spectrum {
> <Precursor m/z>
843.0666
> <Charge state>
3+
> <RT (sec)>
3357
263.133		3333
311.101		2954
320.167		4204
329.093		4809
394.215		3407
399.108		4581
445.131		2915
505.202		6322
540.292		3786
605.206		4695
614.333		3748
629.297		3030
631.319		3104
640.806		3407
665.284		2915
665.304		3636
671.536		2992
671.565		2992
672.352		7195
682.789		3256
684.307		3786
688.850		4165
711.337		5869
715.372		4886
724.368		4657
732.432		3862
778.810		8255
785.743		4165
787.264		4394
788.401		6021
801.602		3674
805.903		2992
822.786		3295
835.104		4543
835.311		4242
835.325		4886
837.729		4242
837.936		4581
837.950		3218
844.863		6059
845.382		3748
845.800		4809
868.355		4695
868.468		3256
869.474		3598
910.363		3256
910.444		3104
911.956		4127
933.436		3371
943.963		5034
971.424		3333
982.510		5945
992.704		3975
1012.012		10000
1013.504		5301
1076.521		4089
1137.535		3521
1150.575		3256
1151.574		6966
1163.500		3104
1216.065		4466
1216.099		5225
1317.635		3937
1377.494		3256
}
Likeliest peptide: PMFESNFVQVTHQGGPVFVNHR, probability 90%
Formula: C114H167N33O31S
Theoretical neutral mass: 2526.2226 Da
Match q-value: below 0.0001
Observed mass: 2526.178 Da
Termini: one end was not made by the enzyme
Order not shown by the fragments: P1-F3, S5-F7, V10-Q13, P16-V17, F18-R22
Assignments: y5 = 672.352 | y7 = 868.468 | y9 = 982.510 | y13 2+ = 724.368 | y14 2+ = 788.401 | y15 2+ = 837.950 | y18 2+ = 1012.012 | y19 2+ = 1076.521 | b4 = 505.202 | y13-H2O 2+ = 715.372 | b7-H2O = 835.325 | y7 iso1 = 869.474

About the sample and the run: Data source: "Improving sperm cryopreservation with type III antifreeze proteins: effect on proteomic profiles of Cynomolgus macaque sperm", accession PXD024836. Proteolysis: trypsin. Mass spectrometer used: timsTOF Pro.